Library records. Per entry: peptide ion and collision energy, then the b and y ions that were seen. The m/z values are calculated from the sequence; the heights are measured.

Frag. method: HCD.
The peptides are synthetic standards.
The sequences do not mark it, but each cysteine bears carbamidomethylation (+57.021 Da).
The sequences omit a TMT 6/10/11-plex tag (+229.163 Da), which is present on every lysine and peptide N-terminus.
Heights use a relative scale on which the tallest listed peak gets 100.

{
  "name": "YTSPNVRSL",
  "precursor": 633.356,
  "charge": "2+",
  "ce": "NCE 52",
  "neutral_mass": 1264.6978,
  "mz_values": [581.313, 393.234, 494.281, 792.409, 219.134, 132.102, 375.235, 474.303, 685.399, 294.677, 772.431, 873.479, 891.477, 588.346, 343.203],
  "intensity_values": [100, 94, 72, 23, 22, 21, 16, 8, 8, 5, 4, 4, 3, 2, 1],
  "annotation": ["b3", "b1", "b2", "b5", "y2", "y1", "y3", "y4", "y6", "y5++", "y7", "y8", "b6", "y5", "y6++"]
}

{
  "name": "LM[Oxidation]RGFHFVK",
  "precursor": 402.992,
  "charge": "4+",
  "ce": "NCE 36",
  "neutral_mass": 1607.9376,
  "mz_values": [376.276, 475.344, 494.273, 622.413, 425.744, 343.254, 352.210, 850.481, 323.699, 329.851, 567.808],
  "intensity_values": [100, 62, 24, 14, 7, 5, 4, 2, 1, 1, 1],
  "annotation": ["y1", "y2", "b6++", "y3", "b5++", "b1", "b4++", "b5", "b3++", "b6+++", "b7++"]
}

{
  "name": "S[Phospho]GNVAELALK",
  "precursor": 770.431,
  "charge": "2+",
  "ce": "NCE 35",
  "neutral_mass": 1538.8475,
  "mz_values": [376.276, 489.360, 560.397, 873.561, 673.481, 397.169, 802.524, 1143.693, 568.233, 667.301, 972.629, 867.381, 738.339, 980.465, 1051.502, 1086.672, 454.190],
  "intensity_values": [100, 47, 45, 37, 33, 24, 18, 17, 14, 13, 13, 12, 10, 9, 9, 6, 3],
  "annotation": ["y1", "y2", "y3", "y6", "y4", "b1", "y5", "y9", "b3", "b4", "y7", "b6", "b5", "b7", "b8", "y8", "b2"]
}

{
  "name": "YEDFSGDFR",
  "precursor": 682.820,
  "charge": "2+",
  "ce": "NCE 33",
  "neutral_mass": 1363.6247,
  "mz_values": [322.187, 1043.452, 637.303, 728.336, 175.119, 393.234, 522.276, 784.371, 843.363, 871.404, 972.406, 1190.520, 928.425],
  "intensity_values": [100, 67, 24, 15, 9, 6, 6, 6, 4, 4, 4, 4, 3],
  "annotation": ["y2", "b7", "b3", "y6", "y1", "b1", "b2", "b4", "y7", "b5", "y8", "b8", "b6"]
}

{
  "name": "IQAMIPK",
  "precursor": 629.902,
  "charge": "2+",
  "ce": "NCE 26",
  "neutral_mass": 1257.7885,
  "mz_values": [473.328, 786.474, 343.254, 916.549, 673.390, 788.490, 471.313, 542.350, 586.413, 717.453, 376.276],
  "intensity_values": [100, 63, 44, 34, 32, 24, 23, 17, 15, 14, 6],
  "annotation": ["y2", "b5", "b1", "y6", "b4", "y5", "b2", "b3", "y3", "y4", "y1"]
}